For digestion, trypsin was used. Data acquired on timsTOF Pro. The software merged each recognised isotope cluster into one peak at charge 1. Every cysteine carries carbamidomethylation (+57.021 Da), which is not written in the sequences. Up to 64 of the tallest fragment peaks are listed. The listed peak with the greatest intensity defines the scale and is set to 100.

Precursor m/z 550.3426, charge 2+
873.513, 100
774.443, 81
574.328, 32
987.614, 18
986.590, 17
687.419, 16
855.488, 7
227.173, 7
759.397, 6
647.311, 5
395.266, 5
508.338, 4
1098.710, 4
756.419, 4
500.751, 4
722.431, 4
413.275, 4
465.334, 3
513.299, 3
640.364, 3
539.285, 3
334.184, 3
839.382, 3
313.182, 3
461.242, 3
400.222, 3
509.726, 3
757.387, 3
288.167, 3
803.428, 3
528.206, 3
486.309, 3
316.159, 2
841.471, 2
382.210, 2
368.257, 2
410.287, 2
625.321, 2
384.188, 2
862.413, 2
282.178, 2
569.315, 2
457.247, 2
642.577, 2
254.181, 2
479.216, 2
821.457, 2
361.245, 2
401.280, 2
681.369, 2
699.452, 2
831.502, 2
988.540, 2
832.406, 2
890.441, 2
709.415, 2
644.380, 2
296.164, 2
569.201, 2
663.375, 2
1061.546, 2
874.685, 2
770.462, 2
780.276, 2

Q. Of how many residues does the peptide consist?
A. Peptide length = 10 residues.

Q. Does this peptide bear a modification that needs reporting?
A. No modification to report.

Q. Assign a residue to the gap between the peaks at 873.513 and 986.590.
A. A difference of 113.077 is observed; it matches leucine or isoleucine (L/I), residue mass 113.084.

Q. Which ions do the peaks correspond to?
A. 461.242 y4, 574.328 y5, 687.419 y6, 774.443 y7, 873.513 y8, 986.590 y9, 227.173 b2, 413.275 b4, 316.159 y3-NH3, 855.488 y8-H2O, 395.266 b4-H2O

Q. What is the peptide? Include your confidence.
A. ILVSLLQASR, probability 99%

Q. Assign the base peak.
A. m/z 873.513 is y8: the last 8 residues (VSLLQASR), charge 1+.

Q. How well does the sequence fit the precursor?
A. By calculation the m/z is 550.3453, which means an error of -4.9 ppm.

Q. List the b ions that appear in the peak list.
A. b2 and b4.